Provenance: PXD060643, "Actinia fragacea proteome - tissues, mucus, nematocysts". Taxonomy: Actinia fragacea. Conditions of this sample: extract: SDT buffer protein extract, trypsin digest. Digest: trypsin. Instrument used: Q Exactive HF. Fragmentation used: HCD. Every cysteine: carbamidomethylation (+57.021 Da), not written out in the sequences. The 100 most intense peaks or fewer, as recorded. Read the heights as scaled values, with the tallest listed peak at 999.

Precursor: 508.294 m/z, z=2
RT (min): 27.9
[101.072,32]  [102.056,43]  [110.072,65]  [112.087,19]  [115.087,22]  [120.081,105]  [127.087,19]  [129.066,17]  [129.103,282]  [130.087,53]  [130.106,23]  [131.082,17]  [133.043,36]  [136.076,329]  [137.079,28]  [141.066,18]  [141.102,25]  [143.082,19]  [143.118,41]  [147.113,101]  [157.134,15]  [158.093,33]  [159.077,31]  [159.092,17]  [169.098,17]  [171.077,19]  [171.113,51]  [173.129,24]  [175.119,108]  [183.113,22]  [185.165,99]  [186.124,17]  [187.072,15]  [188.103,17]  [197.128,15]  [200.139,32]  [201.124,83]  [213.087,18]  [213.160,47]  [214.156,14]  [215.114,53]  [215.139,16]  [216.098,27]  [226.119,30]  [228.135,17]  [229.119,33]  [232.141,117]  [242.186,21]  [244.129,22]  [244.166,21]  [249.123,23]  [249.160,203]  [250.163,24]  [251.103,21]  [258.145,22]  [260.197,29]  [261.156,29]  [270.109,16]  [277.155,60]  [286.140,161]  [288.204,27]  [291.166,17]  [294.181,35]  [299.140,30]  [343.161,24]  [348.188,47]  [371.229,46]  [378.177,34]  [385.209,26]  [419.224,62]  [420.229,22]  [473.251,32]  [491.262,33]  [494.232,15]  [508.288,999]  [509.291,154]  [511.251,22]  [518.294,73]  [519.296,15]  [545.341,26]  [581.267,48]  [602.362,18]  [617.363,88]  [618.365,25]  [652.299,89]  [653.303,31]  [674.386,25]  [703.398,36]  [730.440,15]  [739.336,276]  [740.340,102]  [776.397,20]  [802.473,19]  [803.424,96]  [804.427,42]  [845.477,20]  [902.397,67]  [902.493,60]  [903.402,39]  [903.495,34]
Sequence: LGDIVVASNK
Match probability: 0.99
Other contenders: none
PTMs: none | Formula: C44H78N12O15 | Theoretical neutral mass: 1014.5710 Da | Cleavages seen: 9 of 9 | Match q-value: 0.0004 | Precursor neutral mass: 1014.573 Da
Identified fragments: 147.11 [y1], 261.16 [y2], 348.19 [y3], 419.22 [y4], 518.29 [y5], 617.36 [y6], 730.44 [y7], 845.48 [y8], 902.49 [y9], 171.11 [b2], 286.14 [b3], 129.10 [y1-H2O], 130.09 [y1-NH3], 244.13 [y2-NH3], 143.12 [a2], 258.15 [a3], 130.11 [y1-H2O isotope], 420.23 [y4 isotope], 519.30 [y5 isotope], 618.37 [y6 isotope], 903.50 [y9 isotope]